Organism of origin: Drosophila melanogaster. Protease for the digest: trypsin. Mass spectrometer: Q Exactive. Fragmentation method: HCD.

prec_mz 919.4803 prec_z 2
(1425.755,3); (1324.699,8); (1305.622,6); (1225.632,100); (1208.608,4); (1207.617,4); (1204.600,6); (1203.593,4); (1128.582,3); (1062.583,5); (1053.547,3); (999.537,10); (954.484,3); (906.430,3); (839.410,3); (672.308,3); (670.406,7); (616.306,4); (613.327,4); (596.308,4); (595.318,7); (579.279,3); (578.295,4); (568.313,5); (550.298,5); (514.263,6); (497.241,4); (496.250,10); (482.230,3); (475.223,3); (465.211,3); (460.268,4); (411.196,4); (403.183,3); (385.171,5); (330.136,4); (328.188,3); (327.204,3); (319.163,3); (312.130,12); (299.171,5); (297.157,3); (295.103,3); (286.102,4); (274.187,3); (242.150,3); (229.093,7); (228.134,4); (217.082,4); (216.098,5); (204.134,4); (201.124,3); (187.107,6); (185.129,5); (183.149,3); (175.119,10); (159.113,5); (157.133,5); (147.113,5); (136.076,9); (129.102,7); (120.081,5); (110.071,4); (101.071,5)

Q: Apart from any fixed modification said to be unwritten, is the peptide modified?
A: No reportable modification.

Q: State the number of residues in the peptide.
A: 17 residues long.

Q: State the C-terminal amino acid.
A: Residue: arginine (R).

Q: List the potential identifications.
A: ALNNTVPEGGSQPIWVR, high

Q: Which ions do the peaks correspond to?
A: 175.119 (y1); 274.187 (y2); 460.268 (y3); 670.406 (y5); 999.537 (y9); 1128.582 (y10); 1225.632 (y11); 1324.699 (y12); 1425.755 (y13); 185.129 (b2); 299.171 (b3); 514.263 (b5); 613.327 (b6); 1207.617 (y11-H2O); 1208.608 (y11-NH3); 496.250 (b5-H2O); 497.241 (b5-NH3); 595.318 (b6-H2O); 596.308 (b6-NH3); 157.133 (a2); 201.124 (internal TV); 216.098 (internal NT); 228.134 (internal LN); 229.093 (internal NN); 101.071 (Q immonium)

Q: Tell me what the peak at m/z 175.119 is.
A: The peak at m/z 175.119 belongs to y1, i.e. the last residue (R), charge 1+.

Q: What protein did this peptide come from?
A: Protein sex-lethal (ssx, O76876), residues 239 to 255; the same sequence is also encoded elsewhere (other genes: 1).